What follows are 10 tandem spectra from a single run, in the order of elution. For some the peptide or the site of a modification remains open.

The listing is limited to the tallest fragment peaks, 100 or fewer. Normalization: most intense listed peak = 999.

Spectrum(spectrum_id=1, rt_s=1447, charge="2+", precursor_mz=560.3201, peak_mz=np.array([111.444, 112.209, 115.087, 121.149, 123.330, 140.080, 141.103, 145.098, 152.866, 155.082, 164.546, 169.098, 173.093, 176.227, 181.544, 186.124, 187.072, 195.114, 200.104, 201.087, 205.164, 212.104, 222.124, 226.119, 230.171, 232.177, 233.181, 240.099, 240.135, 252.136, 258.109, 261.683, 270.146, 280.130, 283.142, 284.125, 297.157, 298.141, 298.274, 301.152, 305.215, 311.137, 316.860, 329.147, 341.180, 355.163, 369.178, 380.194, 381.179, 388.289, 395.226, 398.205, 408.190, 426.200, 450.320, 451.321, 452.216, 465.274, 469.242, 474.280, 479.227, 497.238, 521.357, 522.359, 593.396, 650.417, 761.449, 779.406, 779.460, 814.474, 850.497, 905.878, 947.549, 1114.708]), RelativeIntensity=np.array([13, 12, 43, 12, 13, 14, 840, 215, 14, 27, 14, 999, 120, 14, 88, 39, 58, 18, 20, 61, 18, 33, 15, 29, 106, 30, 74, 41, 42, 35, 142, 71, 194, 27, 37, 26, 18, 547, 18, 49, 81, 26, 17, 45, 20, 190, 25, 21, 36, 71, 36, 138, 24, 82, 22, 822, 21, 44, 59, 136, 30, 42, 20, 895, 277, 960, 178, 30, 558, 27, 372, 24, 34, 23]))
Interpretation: TAPAEGAAK(+304.21) (confidence 0.99)
What each peak is: AP-CO internal 141.103, a2 145.098, b2-H2O 155.082, AP internal 169.098, b2 173.093, EG internal 187.072, GAA internal 200.104, AE internal 201.087, AEG-H2O internal 240.099, APA internal 240.135, b3-H2O 252.136, AEG internal 258.109, b3 270.146, PAE-H2O internal 280.130, PAE internal 298.141, cleaved tag 305.215, AEGA internal 329.147, b4 341.180, PAEG internal 355.163, APAE internal 369.178, PAEGA internal 426.200, y1 451.321, b5-H2O 452.216, y7-H2O²⁺ 465.274, y7²⁺ 474.280, PAEGAA internal 497.238, y2 522.359, y3 593.396, y4 650.417, y5-H2O 761.449, y5 779.460, y6 850.497, y7 947.549

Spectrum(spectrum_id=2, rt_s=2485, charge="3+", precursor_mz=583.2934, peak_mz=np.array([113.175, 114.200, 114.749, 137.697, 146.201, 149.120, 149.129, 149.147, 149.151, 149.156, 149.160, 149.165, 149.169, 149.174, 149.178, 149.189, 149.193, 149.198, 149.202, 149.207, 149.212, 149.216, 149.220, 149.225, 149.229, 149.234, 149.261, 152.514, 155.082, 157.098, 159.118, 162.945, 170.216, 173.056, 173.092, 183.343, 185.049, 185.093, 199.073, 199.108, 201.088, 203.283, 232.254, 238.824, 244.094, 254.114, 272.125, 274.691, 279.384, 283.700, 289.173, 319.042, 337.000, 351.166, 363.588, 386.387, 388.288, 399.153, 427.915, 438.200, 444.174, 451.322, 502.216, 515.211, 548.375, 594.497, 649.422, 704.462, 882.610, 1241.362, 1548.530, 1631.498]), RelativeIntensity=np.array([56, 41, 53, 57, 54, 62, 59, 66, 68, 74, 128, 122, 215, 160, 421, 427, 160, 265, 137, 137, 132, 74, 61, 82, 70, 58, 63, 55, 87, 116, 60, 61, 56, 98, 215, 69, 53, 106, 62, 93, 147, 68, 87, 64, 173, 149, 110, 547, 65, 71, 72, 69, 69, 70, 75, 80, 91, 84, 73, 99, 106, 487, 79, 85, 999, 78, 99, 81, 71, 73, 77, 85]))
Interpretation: AEDGAAPSPSSETPK(+304.21) (confidence 0.85)
What each peak is: a2 173.092, b2 201.088, DGA internal 244.094, SPS-H2O internal 254.114, SPS internal 272.125, y2²⁺ 274.691, b5 444.174, y1 451.322, PSSET internal 502.216, b6 515.211, y2 548.375, y3 649.422

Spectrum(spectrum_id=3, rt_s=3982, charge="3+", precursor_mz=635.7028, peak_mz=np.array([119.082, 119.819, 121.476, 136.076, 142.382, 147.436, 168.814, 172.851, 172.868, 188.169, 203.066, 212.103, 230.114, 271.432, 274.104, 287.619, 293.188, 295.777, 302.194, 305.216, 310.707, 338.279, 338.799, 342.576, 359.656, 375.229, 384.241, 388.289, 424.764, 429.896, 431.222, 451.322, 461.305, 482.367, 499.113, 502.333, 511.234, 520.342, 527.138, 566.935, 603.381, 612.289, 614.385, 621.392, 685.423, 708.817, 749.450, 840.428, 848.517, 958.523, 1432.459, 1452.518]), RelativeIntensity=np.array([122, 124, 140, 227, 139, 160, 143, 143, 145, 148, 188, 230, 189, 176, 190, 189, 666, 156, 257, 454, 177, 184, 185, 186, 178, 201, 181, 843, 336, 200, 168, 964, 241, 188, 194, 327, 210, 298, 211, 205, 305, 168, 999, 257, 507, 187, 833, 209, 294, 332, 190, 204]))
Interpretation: K(+304.21)STQVVSDAAYK(+304.21) (confidence 0.95)
What each peak is: Y immonium 136.076, SD internal 203.066, TQ-H2O internal 212.103, TQ internal 230.114, SDA internal 274.104, b3-H2O²⁺ 302.194, cleaved tag 305.216, b4²⁺ 375.229, b5²⁺ 424.764, y1 451.322, b2-H2O 502.333, b2 520.342, b3-H2O 603.381, y2 614.385, b3 621.392, y3 685.423, b4 749.450, b5 848.517, y6 958.523

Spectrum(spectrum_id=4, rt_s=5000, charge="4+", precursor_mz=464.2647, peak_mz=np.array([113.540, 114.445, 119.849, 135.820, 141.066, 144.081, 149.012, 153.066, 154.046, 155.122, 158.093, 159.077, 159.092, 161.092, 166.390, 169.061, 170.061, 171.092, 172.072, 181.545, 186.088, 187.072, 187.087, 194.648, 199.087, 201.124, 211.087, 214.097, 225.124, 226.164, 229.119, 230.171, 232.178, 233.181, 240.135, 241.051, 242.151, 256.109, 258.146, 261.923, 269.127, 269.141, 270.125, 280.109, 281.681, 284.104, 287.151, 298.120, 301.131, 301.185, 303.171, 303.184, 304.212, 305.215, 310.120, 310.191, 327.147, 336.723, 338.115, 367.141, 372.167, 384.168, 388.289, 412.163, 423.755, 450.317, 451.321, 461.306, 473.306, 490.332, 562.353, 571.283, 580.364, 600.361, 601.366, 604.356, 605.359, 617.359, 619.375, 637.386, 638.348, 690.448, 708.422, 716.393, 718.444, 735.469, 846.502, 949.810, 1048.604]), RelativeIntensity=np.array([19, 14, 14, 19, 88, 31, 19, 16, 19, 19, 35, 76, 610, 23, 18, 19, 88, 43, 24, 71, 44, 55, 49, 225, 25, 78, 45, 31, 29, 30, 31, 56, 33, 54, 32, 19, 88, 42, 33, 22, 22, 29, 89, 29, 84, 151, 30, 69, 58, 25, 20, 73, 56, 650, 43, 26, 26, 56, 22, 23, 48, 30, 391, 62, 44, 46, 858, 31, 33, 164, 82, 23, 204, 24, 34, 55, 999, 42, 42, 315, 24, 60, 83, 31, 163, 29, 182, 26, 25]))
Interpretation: K(+304.21)GDLQWNAGEK(+304.21) (confidence 0.90); (+304.21)-KGDLQWNAGEK(+304.21) (confidence 0.05)
The site of the modification is ambiguous.
What each peak is (best match): NA-CO internal 158.093, GE-CO internal 159.077, W immonium 159.092, GE-H2O internal 169.061, NA internal 186.088, GE internal 187.072, DL-CO internal 201.124, y1²⁺ 226.164, DL internal 229.119, LQ internal 242.151, y2-H2O²⁺ 281.681, WN internal 301.131, b3²⁺ 303.184, cleaved tag 305.215, y3-H2O²⁺ 310.191, WNA internal 372.167, b5²⁺ 423.755, y1 451.321, b2-NH3 473.306, b2 490.332, y2-H2O 562.353, y2 580.364, b3 605.359, y3-H2O 619.375, y3 637.386, a4 690.448, y4 708.422, b4 718.444, b5 846.502

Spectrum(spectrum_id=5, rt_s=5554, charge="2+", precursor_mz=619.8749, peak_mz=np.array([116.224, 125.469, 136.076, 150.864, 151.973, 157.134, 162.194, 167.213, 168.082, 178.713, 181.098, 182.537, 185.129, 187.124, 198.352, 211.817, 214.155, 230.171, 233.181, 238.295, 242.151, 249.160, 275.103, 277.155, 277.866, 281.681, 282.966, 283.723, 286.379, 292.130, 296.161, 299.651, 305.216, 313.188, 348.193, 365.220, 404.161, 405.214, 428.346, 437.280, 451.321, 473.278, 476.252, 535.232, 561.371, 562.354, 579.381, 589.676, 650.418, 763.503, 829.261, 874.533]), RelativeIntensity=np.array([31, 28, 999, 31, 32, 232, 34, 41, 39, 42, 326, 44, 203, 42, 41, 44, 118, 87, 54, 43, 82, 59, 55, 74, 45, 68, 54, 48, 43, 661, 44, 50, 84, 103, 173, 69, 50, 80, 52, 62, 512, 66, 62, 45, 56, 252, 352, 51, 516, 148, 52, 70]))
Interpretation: ALYQLAQK(+304.21) (confidence 0.99)
What each peak is: Y immonium 136.076, a2 157.134, b2 185.129, QL-CO internal 214.155, QL internal 242.151, LY-CO internal 249.160, LY internal 277.155, YQ internal 292.130, cleaved tag 305.216, QLA internal 313.188, b3 348.193, LYQ internal 405.214, y1 451.321, b4 476.252, y2-H2O 561.371, y2-NH3 562.354, y2 579.381, y3 650.418, y4 763.503, y5-NH3 874.533

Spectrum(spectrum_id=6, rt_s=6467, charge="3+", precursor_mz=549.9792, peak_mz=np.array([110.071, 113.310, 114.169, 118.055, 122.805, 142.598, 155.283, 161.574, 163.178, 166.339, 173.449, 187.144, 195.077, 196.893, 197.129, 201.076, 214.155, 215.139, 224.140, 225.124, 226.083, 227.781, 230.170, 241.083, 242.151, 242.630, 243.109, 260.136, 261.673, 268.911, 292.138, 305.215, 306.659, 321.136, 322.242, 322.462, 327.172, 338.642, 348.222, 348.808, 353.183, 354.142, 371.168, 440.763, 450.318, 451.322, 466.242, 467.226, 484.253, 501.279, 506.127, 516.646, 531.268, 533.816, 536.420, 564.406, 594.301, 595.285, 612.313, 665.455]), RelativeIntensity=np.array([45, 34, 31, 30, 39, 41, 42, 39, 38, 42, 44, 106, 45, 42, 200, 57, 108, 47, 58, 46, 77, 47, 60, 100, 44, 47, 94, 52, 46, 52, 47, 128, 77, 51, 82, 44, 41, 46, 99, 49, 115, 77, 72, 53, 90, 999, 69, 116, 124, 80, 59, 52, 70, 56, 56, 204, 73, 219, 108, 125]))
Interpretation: QIQNQLEETLK(+304.21) (confidence 0.99)
What each peak is: TL-CO internal 187.144, TL-H2O internal 197.129, a2 214.155, TL internal 215.139, b2-H2O 224.140, b2-NH3 225.124, b2 242.151, QN internal 243.109, cleaved tag 305.215, b3-NH3 353.183, QNQ internal 371.168, y1 451.322, b4-H2O 466.242, b4-NH3 467.226, b4 484.253, y2 564.406, b5-H2O 594.301, b5-NH3 595.285, b5 612.313, y3 665.455

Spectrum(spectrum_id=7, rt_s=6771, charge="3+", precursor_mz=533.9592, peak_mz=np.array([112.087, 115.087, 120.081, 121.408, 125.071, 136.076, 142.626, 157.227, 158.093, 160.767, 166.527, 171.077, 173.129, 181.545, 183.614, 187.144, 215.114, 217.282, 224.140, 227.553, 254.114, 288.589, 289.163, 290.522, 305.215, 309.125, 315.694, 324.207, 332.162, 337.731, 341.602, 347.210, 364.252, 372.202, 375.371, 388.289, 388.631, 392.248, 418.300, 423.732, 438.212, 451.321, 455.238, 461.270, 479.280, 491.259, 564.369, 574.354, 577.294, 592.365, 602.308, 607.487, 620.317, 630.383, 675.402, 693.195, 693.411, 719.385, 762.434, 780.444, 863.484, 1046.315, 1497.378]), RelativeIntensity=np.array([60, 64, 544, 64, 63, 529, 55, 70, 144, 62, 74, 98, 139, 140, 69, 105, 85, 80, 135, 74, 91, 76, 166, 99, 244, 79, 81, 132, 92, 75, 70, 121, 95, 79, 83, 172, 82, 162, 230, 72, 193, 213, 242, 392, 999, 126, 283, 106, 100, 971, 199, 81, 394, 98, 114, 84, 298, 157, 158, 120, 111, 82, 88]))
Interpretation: (+304.21)-SSLTSTVFTT(-18.01)GGR (confidence 0.75); (+304.21)-SSLTSTVFT(-18.01)TGGR (confidence 0.10)
The site of the modification is ambiguous.
What each peak is (best match): R-NH3 immonium 112.087, F immonium 120.081, y1-NH3 158.093, y2-NH3 215.114, y3 289.163, cleaved tag 305.215, FTT(-18.01) internal 332.162, a1 364.252, y4 372.202, b1 392.248, y5-H2O 455.238, b2-H2O 461.270, b2 479.280, a3 564.369, b3-H2O 574.354, b3 592.365, y6-H2O 602.308, y6 620.317, b4-H2O 675.402, b4 693.411, y7 719.385, b5-H2O 762.434, b5 780.444, b6-H2O 863.484

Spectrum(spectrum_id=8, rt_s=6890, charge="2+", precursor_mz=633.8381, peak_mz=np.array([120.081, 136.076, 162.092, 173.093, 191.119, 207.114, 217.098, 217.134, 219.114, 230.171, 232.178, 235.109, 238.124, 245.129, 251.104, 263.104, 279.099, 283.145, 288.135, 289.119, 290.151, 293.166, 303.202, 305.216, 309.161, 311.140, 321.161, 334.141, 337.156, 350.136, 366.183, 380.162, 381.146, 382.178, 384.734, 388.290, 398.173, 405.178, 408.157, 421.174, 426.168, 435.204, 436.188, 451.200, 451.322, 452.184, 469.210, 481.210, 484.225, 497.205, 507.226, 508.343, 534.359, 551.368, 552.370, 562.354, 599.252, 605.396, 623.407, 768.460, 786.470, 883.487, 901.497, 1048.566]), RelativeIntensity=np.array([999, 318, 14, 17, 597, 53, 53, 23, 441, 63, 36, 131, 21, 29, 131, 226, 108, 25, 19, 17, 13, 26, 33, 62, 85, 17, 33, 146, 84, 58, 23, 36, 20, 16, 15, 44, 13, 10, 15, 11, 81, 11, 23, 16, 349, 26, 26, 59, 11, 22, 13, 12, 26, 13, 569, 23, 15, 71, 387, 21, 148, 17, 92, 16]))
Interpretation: FAFDYATK(+304.21) (confidence 0.99)
What each peak is: F immonium 120.081, Y immonium 136.076, AT internal 173.093, a2 191.119, YA-CO internal 207.114, b2 219.114, YA internal 235.109, DY-CO internal 251.104, FD internal 263.104, DY internal 279.099, cleaved tag 305.216, AFD internal 334.141, DYA internal 350.136, b3 366.183, y4-H2O²⁺ 384.734, FDY internal 426.168, y1 451.322, b4 481.210, AFDY internal 497.205, y2-H2O 534.359, y2 552.370, y3-H2O 605.396, y3 623.407, y4-H2O 768.460, y4 786.470, y5-H2O 883.487, y5 901.497, y6 1048.566

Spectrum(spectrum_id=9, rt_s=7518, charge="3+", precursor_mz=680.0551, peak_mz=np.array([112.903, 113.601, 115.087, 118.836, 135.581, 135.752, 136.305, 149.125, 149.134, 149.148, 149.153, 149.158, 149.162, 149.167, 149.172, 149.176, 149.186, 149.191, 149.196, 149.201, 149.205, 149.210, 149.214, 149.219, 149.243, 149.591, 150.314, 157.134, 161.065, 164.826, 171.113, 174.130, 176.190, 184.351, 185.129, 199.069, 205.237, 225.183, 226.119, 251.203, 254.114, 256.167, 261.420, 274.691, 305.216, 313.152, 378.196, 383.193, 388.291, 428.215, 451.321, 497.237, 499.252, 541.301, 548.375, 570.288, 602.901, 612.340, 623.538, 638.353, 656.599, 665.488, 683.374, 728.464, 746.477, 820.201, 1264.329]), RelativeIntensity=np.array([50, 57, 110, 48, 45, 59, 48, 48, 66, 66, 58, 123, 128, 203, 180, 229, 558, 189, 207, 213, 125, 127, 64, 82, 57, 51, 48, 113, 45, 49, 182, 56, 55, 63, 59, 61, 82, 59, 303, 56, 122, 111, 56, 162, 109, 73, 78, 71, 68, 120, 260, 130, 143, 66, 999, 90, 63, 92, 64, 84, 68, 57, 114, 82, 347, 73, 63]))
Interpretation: ALGGELAAIPSSPQPTPK(+304.21) (confidence 0.90)
What each peak is: a2 157.134, b2 185.129, LAA internal 256.167, y2²⁺ 274.691, cleaved tag 305.216, SPQ internal 313.152, b5 428.215, y1 451.321, PSSPQ internal 497.237, b6 541.301, y2 548.375, b7 612.340, b8 683.374, y4-H2O 728.464, y4 746.477

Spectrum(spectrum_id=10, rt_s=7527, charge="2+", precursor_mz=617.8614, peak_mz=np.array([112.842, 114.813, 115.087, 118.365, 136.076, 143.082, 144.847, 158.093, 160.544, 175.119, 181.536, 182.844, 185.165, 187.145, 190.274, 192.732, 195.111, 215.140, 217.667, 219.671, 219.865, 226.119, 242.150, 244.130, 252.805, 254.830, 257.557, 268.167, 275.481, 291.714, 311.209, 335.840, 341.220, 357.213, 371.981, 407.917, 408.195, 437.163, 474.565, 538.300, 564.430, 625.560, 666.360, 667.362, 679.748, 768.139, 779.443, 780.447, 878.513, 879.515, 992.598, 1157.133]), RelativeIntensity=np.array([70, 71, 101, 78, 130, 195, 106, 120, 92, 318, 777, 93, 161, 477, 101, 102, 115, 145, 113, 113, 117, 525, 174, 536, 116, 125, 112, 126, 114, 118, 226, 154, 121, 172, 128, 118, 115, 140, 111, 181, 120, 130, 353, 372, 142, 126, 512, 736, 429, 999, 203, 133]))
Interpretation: AATIVIQSYLR (confidence 0.99)
What each peak is: a2 115.087, Y immonium 136.076, b2 143.082, y1-NH3 158.093, y1 175.119, b3-H2O 226.119, b3 244.130, VIQ internal 341.220, b4 357.213, y4 538.300, y5 666.360, y6 779.443, y7 878.513

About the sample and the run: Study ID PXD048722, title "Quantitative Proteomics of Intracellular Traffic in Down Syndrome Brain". The biological material was derived from Mus musculus. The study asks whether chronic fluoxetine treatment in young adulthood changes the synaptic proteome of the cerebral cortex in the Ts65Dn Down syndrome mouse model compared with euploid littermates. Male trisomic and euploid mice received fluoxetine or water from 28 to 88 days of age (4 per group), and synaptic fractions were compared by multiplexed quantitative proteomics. Conditions of this sample: strain: Ts65Dn x B6C3F1 offspring; material: cerebral cortex synaptic fraction; extract: Triton-insoluble synaptic fraction. Enzyme: trypsin. The measurements were made on Orbitrap Fusion.